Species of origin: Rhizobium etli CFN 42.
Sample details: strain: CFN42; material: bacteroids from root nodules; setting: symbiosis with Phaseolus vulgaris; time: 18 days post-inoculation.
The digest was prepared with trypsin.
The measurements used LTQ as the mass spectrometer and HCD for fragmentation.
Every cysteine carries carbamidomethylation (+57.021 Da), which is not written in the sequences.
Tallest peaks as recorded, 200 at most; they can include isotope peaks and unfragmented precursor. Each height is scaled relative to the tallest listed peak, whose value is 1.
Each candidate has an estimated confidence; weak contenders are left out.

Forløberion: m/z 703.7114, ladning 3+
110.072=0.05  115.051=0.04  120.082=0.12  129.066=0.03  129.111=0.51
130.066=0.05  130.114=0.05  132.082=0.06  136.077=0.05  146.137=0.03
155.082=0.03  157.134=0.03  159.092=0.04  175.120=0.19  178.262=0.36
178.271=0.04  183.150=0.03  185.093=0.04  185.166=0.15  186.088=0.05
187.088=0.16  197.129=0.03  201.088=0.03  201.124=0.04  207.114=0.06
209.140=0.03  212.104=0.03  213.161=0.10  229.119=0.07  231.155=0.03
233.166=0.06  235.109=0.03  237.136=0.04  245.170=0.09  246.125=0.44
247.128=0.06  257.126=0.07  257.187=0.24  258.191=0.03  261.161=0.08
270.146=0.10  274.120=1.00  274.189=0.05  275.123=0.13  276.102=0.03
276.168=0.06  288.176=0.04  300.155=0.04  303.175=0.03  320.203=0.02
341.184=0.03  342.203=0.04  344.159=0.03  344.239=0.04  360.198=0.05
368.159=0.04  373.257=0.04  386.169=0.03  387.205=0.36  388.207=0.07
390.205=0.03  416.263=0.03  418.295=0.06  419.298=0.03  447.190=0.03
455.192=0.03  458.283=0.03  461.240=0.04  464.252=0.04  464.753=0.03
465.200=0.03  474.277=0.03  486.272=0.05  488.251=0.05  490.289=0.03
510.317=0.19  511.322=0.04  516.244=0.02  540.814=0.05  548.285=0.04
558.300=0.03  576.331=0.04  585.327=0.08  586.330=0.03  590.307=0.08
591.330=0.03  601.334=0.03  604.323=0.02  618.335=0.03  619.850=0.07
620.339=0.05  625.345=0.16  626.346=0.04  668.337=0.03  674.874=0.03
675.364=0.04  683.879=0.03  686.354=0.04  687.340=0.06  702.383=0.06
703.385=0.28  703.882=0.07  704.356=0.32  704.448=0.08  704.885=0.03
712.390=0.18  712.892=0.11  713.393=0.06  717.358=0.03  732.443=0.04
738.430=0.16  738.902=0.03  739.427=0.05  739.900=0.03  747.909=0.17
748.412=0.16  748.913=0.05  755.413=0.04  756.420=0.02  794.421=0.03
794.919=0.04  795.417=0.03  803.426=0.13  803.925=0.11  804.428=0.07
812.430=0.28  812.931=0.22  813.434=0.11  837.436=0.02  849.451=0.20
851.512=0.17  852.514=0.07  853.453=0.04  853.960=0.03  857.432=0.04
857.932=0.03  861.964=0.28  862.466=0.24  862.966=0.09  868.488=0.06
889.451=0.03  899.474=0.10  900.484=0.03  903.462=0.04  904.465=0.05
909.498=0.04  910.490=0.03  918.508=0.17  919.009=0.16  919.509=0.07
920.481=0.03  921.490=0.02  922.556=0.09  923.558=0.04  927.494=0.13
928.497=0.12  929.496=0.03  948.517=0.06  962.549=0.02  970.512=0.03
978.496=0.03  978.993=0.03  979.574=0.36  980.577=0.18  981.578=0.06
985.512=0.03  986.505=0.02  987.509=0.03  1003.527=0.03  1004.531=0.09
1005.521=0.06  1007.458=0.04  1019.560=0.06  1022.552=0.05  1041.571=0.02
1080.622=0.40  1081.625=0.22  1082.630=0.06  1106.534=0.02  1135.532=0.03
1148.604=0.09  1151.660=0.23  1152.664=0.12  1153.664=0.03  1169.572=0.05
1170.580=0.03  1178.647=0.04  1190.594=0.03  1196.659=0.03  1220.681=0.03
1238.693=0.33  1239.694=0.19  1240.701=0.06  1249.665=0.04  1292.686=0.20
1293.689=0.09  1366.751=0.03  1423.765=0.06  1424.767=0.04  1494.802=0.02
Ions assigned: 175.120 (y1 +R), 274.189 (y2 +V), 373.257 (y3 +V), 510.317 (y4 +H), 625.345 (y5 +D), 738.430 (y6 +L), 851.512 (y7 +L), 922.556 (y8 +A), 979.574 (y9 +G), 490.289 (y9++), 1080.622 (y10 +T), 540.814 (y10++), 1151.660 (y11 +A), 576.331 (y11++), 1238.693 (y12 +S), 619.850 (y12++), 1366.751 (y13 +Q), 683.879 (y13++), 1423.765 (y14 +G), 712.390 (y14++), 1494.802 (y15 +A), 747.909 (y15++), 812.430 (y16++ +E), 861.964 (y17++ +V), 918.508 (y18++ +L), 274.120 (b2 +SW), 387.205 (b3 +L), 486.272 (b4 +V), 686.354 (b6 +EA), 962.549 (y9-NH3), 1220.681 (y12-H2O), 674.874 (y13-H2O++), 675.364 (y13-NH3++), 738.902 (y15-H2O++), 803.426 (y16-H2O++), 853.453 (y17-NH3++), 909.498 (y18-H2O++), 668.337 (b6-H2O), 1169.572 (b12-H2O), 246.125 (a2), 129.066 (int AG), 185.166 (int LV-CO), 186.088 (int GQ), 201.088 (int EA), 201.124 (int VE-CO), 209.140 (int HV-CO), 213.161 (int LV), 229.119 (int VE), 237.136 (int HV), 257.126 (int AGQ), 300.155 (int VEA), 342.203 (int LVE), 344.159 (int AGQS), 386.169 (int EAGQ), 110.072 (immonium H), 159.092 (immonium W), 247.128 (a2 13C), 275.123 (b2 13C), 388.207 (b3 13C), 511.322 (y4 13C), 626.346 (y5 13C), 712.892 (y14++ 13C), 713.393 (y14++ 13C2), 739.427 (y6 13C), 748.412 (y15++ 13C), 748.913 (y15++ 13C2), 803.925 (y16-H2O++ 13C), 804.428 (y16-H2O++ 13C2), 812.931 (y16++ 13C), 813.434 (y16++ 13C2), 852.514 (y7 13C), 853.960 (y17-NH3++ 13C), 862.466 (y17++ 13C), 862.966 (y17++ 13C2), 919.009 (y18++ 13C), 919.509 (y18++ 13C2), 923.558 (y8 13C), 980.577 (y9 13C), 981.578 (y9 13C2), 1081.625 (y10 13C), 1082.630 (y10 13C2), 1152.664 (y11 13C), 1153.664 (y11 13C2), 1170.580 (b12-H2O 13C), 1239.694 (y12 13C), 1240.701 (y12 13C2), 1424.767 (y14 13C)
Top hit: SWLVEAGQSATGALLDHVVR (prob. 99%)
Modified residues: none
Calculated monoisotopic mass: 2108.1015 Da
Mass error: +5.2 ppm
Matched intensity: 59%
Cleavages seen: 18 of 19
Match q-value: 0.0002
From protein: Probable L-ribulokinase protein (RHE_CH03676, Q2K405)
Residues: 311-330
Taxon: Rhizobium etli
Order not shown by the fragments: S1-W2